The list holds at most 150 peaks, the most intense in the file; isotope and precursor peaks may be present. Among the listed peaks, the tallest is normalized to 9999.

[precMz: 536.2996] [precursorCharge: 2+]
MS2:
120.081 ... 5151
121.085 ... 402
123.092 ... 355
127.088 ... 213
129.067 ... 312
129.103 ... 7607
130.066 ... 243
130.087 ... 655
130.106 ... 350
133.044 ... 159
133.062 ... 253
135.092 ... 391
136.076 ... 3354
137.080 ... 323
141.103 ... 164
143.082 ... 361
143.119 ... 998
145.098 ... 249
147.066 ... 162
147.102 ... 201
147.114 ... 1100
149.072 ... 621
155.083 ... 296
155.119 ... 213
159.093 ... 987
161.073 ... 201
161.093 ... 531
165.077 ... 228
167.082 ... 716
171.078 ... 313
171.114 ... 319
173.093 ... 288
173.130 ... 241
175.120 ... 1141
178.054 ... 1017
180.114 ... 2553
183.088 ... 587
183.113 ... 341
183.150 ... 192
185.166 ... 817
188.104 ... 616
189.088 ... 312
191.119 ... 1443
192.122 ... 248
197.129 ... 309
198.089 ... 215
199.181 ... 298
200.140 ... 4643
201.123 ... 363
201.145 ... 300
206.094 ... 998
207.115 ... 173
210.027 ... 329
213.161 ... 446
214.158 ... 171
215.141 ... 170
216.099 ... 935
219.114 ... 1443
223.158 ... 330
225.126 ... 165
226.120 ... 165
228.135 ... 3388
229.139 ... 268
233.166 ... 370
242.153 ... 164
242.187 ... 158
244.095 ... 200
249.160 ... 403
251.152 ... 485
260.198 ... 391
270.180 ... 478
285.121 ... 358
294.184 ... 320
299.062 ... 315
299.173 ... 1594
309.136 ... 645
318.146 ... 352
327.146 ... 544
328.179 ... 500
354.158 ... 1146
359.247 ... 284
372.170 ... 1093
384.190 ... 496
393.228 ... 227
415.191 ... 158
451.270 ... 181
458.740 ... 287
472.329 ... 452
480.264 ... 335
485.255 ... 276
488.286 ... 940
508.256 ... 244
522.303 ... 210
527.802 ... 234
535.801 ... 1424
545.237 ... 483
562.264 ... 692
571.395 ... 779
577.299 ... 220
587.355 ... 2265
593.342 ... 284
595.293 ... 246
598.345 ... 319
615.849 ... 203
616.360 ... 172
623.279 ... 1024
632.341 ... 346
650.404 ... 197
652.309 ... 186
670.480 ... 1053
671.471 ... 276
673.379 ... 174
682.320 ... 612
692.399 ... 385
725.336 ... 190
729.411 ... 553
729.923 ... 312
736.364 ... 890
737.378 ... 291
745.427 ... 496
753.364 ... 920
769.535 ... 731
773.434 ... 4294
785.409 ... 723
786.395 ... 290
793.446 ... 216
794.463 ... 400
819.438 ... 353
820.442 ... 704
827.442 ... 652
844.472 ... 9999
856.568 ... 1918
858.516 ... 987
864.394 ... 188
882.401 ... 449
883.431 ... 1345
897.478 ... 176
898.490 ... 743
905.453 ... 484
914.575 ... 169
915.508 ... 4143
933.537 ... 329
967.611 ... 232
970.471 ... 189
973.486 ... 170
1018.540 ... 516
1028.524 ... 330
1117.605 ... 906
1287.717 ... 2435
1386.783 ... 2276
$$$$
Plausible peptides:
1) [Carbamidomethyl]-VAAWVEALR (80%)
Measured neutral mass: 1070.585 Da
Assigned peaks:
  844.472 y7+
  129.103 a1+
  200.140 a2+
  773.434 y6+
  915.508 y8+
  228.135 b2+
  587.355 y5+
  299.173 b3+
  175.120 y1+
  159.093 imm W
  488.286 y4+
  898.490 y8-NH3+
  827.442 y7-NH3+
  143.082 AA internal
  130.106 a1+ isotope
  294.184 y5++
  201.145 a2+ isotope
  359.247 y3+
  485.255 b4+
  229.139 b2+ isotope

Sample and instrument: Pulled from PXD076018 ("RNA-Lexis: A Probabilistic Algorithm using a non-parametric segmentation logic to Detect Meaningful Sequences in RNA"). The material is from Homo sapiens. Protein cleavage by trypsin. Recorded on Orbitrap Exploris 480. The peak lists were processed by MaxQuant, which moves fragments of known charge to their 1+ m/z.